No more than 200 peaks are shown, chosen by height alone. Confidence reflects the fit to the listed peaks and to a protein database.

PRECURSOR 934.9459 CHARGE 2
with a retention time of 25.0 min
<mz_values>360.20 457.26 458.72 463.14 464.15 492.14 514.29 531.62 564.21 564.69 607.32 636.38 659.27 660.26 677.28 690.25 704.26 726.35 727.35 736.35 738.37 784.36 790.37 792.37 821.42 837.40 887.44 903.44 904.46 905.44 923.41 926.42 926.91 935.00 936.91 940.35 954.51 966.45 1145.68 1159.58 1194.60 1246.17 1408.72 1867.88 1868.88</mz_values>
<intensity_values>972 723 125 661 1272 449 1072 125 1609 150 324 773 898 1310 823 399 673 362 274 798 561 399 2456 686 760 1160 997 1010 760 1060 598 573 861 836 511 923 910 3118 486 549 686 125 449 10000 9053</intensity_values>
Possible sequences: {"M(ox)DAETLLLETEESMLK": "99%"}
Calculated mass: 1867.8795 Da; Precursor error: -1.2 ppm; Intensity explained: 42%; Bond coverage: 8 of 15; Protein: Ribosome-recycling factor (frr, B2UKL9); Location: 1-16; Taxon: Akkermansia muciniphila; Precursor neutral mass: 1867.877 Da
Annotation: y5 607.32; y6 736.35; y7 837.40; y8 966.45; b4 463.14; b5 564.21; b6 677.28; b7 790.37; b8 903.44; b6-H2O 659.27; precursor-NH3^2 926.42; precursor 1868.88

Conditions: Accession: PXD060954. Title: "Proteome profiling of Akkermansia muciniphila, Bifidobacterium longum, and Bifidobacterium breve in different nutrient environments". The sample originates from Akkermansia muciniphila ATCC BAA-835. The sample: strain: ATCC BAA-835; treatment: monoculture; medium: BHI base medium; material: cell pellet; time: 24 h. The peptides come from proteins digested with trypsin. Mass spectrometer: timsTOF Pro.